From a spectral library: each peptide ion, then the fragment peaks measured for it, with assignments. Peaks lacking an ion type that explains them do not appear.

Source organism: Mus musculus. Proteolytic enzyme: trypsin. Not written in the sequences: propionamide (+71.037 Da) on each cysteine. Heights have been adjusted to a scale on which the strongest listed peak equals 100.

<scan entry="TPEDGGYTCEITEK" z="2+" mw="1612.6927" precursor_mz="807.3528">
<m_z>129.102 130.086 147.112 171.113 199.108 227.103 258.146 276.157 310.140 328.150 342.129 377.201 443.180 490.286 619.328 747.819 756.834 793.369 894.420 1057.484 1171.521 1286.563 1415.589</m_z>
<height>25 14 28 83 100 46 16 24 14 30 44 79 21 35 19 17 80 28 43 23 53 66 48</height>
<label>"y1-H2O" "y1-NH3" "y1" "a2" "b2" "int PE" "y2-H2O" "y2" "b3-H2O" "b3" "int PED" "y3" "b4" "y4" "y5" "y13-H2O++" "y13++" "y6" "y7" "y8" "y10" "y11" "y12"</label>
</scan>
Probability correct: 99%